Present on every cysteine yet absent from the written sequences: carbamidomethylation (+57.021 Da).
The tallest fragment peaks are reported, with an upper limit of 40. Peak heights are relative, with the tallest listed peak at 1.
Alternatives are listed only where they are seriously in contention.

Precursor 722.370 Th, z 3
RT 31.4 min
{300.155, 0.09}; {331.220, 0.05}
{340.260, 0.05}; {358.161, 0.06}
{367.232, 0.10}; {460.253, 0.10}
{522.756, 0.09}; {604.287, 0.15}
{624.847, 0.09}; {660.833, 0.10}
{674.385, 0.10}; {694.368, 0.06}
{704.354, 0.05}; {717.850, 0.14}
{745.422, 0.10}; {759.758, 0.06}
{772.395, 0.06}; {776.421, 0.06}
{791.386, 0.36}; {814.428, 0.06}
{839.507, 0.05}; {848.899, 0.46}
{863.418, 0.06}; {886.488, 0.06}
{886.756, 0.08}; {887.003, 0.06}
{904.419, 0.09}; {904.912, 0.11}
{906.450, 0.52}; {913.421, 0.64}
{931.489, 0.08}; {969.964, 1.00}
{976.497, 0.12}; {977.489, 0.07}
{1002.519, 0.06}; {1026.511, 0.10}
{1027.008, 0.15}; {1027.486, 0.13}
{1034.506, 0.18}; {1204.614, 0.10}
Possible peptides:
* LLLEDFNIYPQTEEERR (confidence 99%)
Chemical formula: C96H149N25O32
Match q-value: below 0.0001
Organism: Myxococcus xanthus
Neutral mass: 2164.088 Da
Peak labels: y2 = 331.220, b3 = 340.260, int. LED = 358.161, y8^2+ = 522.756, y9^2+ = 604.287, y10^2+ = 660.833, y11^2+ = 717.850, y12^2+ = 791.386, y13^2+ = 848.899, y14-18^2+ = 904.419, y14-17^2+ = 904.912, y14^2+ = 913.421, y15^2+ = 969.964, y16^2+ = 1026.511, y16^2+ M+1 = 1027.008, y8-17 = 1027.486

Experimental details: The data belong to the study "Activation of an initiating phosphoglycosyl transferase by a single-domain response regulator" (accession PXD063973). The sample comes from Myxococcus xanthus DK 1622. Recorded for this sample: strain: DK1622 background; material: cells. Enzyme used for proteolysis: trypsin. Instrument: Orbitrap Exploris 480 (fragmentation by HCD).